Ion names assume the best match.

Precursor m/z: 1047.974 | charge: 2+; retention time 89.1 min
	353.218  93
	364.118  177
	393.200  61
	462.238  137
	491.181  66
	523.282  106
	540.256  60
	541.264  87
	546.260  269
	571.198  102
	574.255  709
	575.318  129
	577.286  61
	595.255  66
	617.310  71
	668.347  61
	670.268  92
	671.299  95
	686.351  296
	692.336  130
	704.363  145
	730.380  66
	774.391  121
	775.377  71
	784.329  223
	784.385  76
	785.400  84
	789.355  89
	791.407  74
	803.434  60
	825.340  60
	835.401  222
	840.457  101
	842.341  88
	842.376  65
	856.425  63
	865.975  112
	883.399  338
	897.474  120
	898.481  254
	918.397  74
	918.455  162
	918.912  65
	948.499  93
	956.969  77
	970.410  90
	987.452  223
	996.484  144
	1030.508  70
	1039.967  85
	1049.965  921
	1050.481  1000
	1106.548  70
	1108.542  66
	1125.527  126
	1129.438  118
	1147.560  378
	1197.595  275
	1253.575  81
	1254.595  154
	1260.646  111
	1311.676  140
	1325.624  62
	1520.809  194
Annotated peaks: 540.256 y4 | 784.329 y6 | 883.399 y7 | 996.484 y8 | 1125.527 y9 | 1253.575 y10 | 670.268 b5 | 842.341 b7 | 970.410 b8
Best candidate: VYYDETAQEIVDEFAM[+15.9949]R (90%)
Elemental formula: C92H135N21O33S
Theoretical neutral mass: 2093.9252 Da
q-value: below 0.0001
Organism: Homo sapiens
Neutral mass: 2093.933 Da
Probably mixed in: M[+15.9949]ESPIPILPLPTPDAETEK, 2+, precursor 1047.54. Ions: 364.118 b3 | 574.255 b5 | 671.299 b6 | 784.385 b7 | 789.355 y7 | 897.474 b8 | 987.452 y9 | 1197.595 y11 | 1520.809 y14

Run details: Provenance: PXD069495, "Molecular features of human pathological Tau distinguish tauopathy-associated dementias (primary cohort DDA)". The sample material stems from Homo sapiens. Experimental condition: material: cerebral cortex; clinical group: chronic traumatic encephalopathy; extract: sarkosyl-insoluble fraction. Protease used: trypsin. Acquired on timsTOF Pro.